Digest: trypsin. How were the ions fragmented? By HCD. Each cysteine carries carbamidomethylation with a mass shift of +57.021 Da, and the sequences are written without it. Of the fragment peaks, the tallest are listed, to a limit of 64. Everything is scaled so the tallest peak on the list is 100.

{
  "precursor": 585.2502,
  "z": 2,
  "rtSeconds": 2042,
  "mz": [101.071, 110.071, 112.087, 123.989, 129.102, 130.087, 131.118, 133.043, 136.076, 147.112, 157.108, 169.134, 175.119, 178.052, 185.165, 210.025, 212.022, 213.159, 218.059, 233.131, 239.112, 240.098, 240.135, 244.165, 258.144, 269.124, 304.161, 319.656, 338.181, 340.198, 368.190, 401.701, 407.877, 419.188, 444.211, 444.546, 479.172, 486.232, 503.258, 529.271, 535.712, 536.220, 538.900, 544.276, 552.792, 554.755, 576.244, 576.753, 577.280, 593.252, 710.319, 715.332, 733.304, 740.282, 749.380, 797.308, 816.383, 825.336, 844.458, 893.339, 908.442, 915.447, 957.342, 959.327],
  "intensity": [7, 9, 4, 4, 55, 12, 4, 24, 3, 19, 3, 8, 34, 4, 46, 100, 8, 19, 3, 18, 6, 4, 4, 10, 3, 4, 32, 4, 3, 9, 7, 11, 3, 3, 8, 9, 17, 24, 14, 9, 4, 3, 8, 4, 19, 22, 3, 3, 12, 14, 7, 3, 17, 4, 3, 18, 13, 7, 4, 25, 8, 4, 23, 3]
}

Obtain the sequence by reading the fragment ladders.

Precursor (2+) at m/z 585.2502: neutral mass 1168.486 Da.

y ions: C-terminus first, starting mass water plus a proton (19.018):
y1 175.119: +156.101 = R
y2 304.161: +129.042 = E
y3 419.188: +115.027 = D
y5 593.252: +174.064 = tentatively S + S
y6 740.282: +147.030 = M(+15.99)
y7 797.308: +57.026 = G
y8 957.342: +160.034 = C(+57.02)
Last y ion to whole peptide (MH+): 212.15 = maybe L/I + V; order not shown

That gives [gap 212.15]CGM(ox)[gap 174.064]DER; these steps do not settle the rest.

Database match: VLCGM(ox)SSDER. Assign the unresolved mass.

VL accounts for the 212.15 gap (calc. 212.152).
SS accounts for the 174.064 gap (calc. 174.064).
Whole peptide: calculated 1168.485 Da, measured 1168.486.

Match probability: 99%
Assignments: imm. R-NH3 112.087 | imm. C(cam) 133.043 | y1-H2O 157.108 | y1 175.119 | a2 185.165 | b2 213.159 | y2 304.161 | y3 419.188 | y8^2+ 479.172 | y9^2+ 535.712 | prec-H2O^2+ 576.244 | y5 593.252 | b7-H2O 733.304 | y6 740.282 | y7 797.308 | y8-CH4SO 893.339 | y8 957.342